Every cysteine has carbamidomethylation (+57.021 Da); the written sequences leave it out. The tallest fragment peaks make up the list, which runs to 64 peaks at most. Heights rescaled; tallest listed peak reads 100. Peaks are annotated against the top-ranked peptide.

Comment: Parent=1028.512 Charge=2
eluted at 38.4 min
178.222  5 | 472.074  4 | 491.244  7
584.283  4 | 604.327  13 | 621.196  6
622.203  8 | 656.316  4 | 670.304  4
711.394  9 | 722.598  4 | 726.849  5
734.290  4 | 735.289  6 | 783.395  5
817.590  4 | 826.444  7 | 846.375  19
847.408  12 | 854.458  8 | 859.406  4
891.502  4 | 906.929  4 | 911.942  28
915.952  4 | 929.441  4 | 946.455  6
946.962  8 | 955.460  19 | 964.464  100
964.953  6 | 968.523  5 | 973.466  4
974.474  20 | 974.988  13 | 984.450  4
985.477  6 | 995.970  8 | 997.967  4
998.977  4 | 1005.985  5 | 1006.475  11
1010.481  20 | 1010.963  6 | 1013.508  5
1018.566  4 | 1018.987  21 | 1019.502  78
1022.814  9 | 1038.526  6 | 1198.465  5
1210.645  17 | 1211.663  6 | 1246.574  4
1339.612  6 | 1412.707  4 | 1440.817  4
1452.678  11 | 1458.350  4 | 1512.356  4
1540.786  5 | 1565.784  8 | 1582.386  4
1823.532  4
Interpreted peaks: 491.244 is y4, 604.327 is y5, 854.458 is y7, 968.523 is y8, 1210.645 is y10, 915.952 is y15^2, 584.283 is b5, 846.375 is b7, 1339.612 is b11, 670.304 is b11^2, 1452.678 is b12, 726.849 is b12^2, 1565.784 is b13, 783.395 is b13^2, 847.408 is b14^2, 911.942 is b15^2, 955.460 is b16^2, 946.455 is b16-H2O^2, 1019.502 is precursor-H2O^2, 946.962 is b16-H2O^2 isotope
Assignment: PQSRDFDELNHILQESK
Match confidence: 99%
Modifications: none
Bonds covered: 11 of 16
Order not shown by the fragments: P1-Q2, S3-D5, F6-D7, E8-L9

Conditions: Recorded for this sample: run type: standard. These are HCD spectra. The peptides are synthetic standards.